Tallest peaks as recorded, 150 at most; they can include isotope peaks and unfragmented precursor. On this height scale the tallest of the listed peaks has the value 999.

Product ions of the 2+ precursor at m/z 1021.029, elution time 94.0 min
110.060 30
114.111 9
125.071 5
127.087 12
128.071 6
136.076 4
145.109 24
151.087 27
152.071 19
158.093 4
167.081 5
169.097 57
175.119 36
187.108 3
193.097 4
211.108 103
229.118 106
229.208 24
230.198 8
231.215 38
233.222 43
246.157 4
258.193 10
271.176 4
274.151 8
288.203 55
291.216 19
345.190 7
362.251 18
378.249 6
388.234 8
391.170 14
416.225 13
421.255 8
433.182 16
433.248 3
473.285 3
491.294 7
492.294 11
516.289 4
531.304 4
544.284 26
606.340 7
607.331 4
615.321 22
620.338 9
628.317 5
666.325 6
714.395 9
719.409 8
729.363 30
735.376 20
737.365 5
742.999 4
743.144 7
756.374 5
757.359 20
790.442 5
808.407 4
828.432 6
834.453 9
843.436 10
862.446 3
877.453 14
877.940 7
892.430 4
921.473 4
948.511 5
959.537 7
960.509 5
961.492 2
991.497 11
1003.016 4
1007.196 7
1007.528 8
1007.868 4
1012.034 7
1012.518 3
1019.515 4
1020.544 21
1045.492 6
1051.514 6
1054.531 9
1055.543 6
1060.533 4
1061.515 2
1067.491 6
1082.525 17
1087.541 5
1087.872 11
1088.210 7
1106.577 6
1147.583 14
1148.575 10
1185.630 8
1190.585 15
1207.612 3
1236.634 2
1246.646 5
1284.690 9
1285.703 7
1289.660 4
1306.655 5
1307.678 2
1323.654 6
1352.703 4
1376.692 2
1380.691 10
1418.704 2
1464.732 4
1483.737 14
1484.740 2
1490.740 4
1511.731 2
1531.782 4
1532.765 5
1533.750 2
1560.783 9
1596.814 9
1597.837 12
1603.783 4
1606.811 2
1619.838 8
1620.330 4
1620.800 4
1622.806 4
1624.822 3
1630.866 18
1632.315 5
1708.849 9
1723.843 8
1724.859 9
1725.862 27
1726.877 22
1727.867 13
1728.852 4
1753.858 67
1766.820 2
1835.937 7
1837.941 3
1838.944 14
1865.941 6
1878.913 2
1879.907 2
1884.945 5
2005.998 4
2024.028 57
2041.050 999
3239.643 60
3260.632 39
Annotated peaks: 175.119 [y1]; 288.203 [y2]; 959.537 [y9]; 1207.612 [y11]; 1620.800 [y15]; 892.430 [y16++]; 258.193 [b1]; 421.255 [b2]; 492.294 [b3]; 606.340 [b4]; 735.376 [b5]; 834.453 [b6]; 1082.525 [b8]; 1380.691 [b12]; 1511.731 [b13]; 1624.822 [b14]; 1753.858 [b15]; 158.093 [y1-NH3]; 271.176 [y2-NH3]; 828.432 [y8-H2O]; 1190.585 [y11-NH3]; 1289.660 [y12-NH3]; 1418.704 [y13-NH3]; 1603.783 [y15-NH3]; 1606.811 [b14-H2O]; 230.198 [a1]; 1054.531 [a8]; 1352.703 [a12]; 1483.737 [a13]; 1596.814 [a14]; 1725.862 [a15]; 1012.518 [precursor-NH3++]; 2041.050 [precursor]; 136.076 [Y immonium]; 145.109 [whole tag]; 114.111 [tag reporter]; 1055.543 [a8 13C]; 1484.740 [a13 13C]; 1726.877 [a15 13C]; 1727.867 [a15 13C2]
Candidate: [iTRAQ4plex]-LYANEVPEIAGGMLEIR, carrying a sodium ion in place of a proton (+21.982 Da) at an undetermined site
Certainty: toss-up

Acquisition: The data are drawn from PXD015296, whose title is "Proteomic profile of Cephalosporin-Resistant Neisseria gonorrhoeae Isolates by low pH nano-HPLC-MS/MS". The analysed material came from Neisseria gonorrhoeae. The sample: material: cells; medium: GC agar; time: 20 h growth; extract: whole-cell lysate, tryptic peptides; itraq channels: reference strain ATCC 49226 (114) and three cephalosporin-resistant clinical isolates (115, 116, 117). Digestion was done with trypsin. What were the spectra measured on? Q Exactive.